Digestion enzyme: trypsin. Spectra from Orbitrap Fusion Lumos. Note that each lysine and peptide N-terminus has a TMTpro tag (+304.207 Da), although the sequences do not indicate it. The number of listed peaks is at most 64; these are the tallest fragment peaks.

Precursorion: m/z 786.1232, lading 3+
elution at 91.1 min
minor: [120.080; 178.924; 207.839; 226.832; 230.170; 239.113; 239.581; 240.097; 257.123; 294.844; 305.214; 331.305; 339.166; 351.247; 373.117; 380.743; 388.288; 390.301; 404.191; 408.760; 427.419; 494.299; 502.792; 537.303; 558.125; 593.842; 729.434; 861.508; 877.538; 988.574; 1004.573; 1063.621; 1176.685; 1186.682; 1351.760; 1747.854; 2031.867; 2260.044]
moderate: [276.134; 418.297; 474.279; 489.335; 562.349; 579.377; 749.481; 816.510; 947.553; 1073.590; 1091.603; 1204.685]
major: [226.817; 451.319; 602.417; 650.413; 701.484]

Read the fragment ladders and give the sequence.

Precursor (3+) at m/z 786.1232: neutral mass 2355.348 Da.

y series (read from the C-terminus; start 19.018, water plus a proton):
y1 451.319: +432.301 = K(+304.21)
y2 579.377: +128.058 = Q
y3 650.413: +71.036 = A
y4 749.481: +99.068 = V
y5 877.538: +128.057 = Q
Beyond the last y ion, up to the whole peptide (MH+): 1478.82 = a gap of unknown composition

b series | from N-terminus | start H+ (1.007):
b1 418.297: +417.290 = L/I with the terminal +304.21
b2 489.335: +71.038 = A
b3 602.417: +113.082 = L/I
b4 701.484: +99.067 = V
b5 816.510: +115.026 = tentatively D
b6 947.553: +131.043 = M
b7 1004.573: +57.020 = G
b8 1091.603: +87.030 = S
b9 1204.685: +113.082 = L/I
b10 1351.760: +147.075 = F

From b 1351.760, y 877.538 and the neutral mass: 128.06 = Q

Together the steps give LALV[115.026]MGSLFQQVAQK, with each open stretch written as its mass. I and L are not distinguished.

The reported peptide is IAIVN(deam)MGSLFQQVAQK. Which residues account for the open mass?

- N(deam): calculated 115.027, observed 115.026
Its calculated mass is 2355.348 Da, and the precursor gives 2355.348.

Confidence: almost certain, 99%
What each peak is: 120.08 = immonium F, 257.12 = int QQ, 276.13 = int FQ, 305.21 = whole tag, 390.30 = a(1), 404.19 = int FQQ, 418.30 = b(1), 451.32 = y(1), 489.34 = b(2), 562.35 = y(2)-17, 579.38 = y(2), 602.42 = b(3), 650.41 = y(3), 701.48 = b(4), 749.48 = y(4), 816.51 = b(5), 877.54 = y(5), 947.55 = b(6), 988.57 = y(6)-17, 1004.57 = b(7), 1073.59 = b(8)-18, 1091.60 = b(8), 1186.68 = b(9)-18, 1204.69 = b(9), 1351.76 = b(10)